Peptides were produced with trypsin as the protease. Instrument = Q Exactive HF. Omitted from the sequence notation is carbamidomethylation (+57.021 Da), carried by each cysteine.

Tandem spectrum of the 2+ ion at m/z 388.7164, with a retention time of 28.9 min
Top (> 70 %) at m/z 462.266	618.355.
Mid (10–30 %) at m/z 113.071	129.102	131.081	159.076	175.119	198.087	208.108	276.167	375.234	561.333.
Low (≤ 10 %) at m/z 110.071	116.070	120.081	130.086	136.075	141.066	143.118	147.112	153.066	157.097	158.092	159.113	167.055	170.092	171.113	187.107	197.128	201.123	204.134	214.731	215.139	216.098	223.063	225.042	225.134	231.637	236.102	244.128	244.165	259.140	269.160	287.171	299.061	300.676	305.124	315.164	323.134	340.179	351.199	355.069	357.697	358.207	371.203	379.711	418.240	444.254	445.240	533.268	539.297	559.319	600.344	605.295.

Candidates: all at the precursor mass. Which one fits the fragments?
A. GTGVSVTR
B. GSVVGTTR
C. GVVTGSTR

Choice A (GTGVSVTR). The number of matched b and y ions is 10 for A, 3 for B and 3 for C.

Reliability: very strong
Marked peaks: 129.102 int(GV-CO) | 131.081 a2+ | 141.066 b2-H2O+ | 157.097 int(GV) | 158.092 y1-NH3+ | 159.076 b2+ | 159.113 int(VS-CO) | 175.119 y1+ | 187.107 int(VS) | 198.087 b3-H2O+ | 201.123 int(VT) | 216.098 b3+ | 231.637 y4++ | 244.128 int(GVS) | 259.140 y2-NH3+ | 276.167 y2+ | 287.171 a4+ | 300.676 y6-H2O++ | 315.164 b4+ | 351.199 y7-H2O++ | 358.207 y3-NH3+ | 375.234 y3+ | 379.711 parent-H2O++ | 444.254 y4-H2O+ | 445.240 y4-NH3+ | 462.266 y4+ | 561.333 y5+ | 600.344 y6-H2O+ | 618.355 y6+